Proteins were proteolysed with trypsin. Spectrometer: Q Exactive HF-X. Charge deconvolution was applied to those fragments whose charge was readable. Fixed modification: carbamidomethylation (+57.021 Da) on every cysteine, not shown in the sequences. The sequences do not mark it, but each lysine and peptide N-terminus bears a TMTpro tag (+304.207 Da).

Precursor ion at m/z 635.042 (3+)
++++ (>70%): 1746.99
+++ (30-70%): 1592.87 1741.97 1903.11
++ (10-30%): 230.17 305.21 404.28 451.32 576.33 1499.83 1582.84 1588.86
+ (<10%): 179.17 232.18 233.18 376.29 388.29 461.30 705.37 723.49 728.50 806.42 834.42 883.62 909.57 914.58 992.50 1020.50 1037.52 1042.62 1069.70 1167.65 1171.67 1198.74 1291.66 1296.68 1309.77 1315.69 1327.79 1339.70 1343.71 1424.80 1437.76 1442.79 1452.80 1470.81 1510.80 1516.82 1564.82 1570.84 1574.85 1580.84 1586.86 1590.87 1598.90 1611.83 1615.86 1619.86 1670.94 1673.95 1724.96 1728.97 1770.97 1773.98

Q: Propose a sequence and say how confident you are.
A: VGDEEWKK
Match probability: 99%
Not ruled out: none

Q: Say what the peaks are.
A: 305.21 -> whole tag; 376.29 -> a1; 404.28 -> b1; 451.32 -> y1; 461.30 -> b2; 576.33 -> b3; 705.37 -> b4; 806.42 -> a5; 834.42 -> b5; 883.62 -> y2; 992.50 -> a6; 1020.50 -> b6; 1069.70 -> y3; 1198.74 -> y4; 1309.77 -> y5-H2O; 1327.79 -> y5; 1424.80 -> y6-H2O; 1452.80 -> b7; 1499.83 -> y7; 1903.11 -> precursor